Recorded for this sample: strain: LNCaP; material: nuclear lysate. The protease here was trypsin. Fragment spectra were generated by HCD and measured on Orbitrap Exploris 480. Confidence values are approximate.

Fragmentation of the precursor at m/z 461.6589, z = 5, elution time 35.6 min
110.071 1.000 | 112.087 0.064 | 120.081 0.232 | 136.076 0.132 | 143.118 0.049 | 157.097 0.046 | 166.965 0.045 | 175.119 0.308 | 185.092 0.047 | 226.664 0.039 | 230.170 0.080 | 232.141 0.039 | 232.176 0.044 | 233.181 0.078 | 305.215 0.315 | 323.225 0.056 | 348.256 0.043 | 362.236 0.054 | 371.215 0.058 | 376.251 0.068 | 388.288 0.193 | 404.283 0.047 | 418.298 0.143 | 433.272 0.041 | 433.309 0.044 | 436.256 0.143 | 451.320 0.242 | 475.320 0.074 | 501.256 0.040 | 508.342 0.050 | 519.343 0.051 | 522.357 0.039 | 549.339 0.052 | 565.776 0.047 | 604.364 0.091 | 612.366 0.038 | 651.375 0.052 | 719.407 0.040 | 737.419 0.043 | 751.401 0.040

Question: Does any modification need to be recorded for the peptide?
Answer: Affirmative: a TMTpro tag on the N-terminus and a TMTpro tag on K11.

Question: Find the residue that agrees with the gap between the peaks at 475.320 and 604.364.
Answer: Taking the difference yields 129.044, in agreement with glutamate (E), residue mass 129.043.

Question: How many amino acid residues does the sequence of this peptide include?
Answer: Length: 14 residues.

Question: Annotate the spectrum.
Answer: [(110.071, "H immonium"), (112.087, "R-NH3 immonium"), (120.081, "F immonium"), (175.119, "y1+"), (305.215, "cleaved tag"), (371.215, "b4++"), (418.298, "b1+"), (475.320, "b2+"), (501.256, "b6++"), (519.343, "y6++"), (565.776, "b7++"), (604.364, "b3+")]

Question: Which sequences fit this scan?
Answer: [+304.2071]-IGEHMEEHGIK[+304.2071]FIR
Estimated confidence: 0.99
Alternatives: none in contention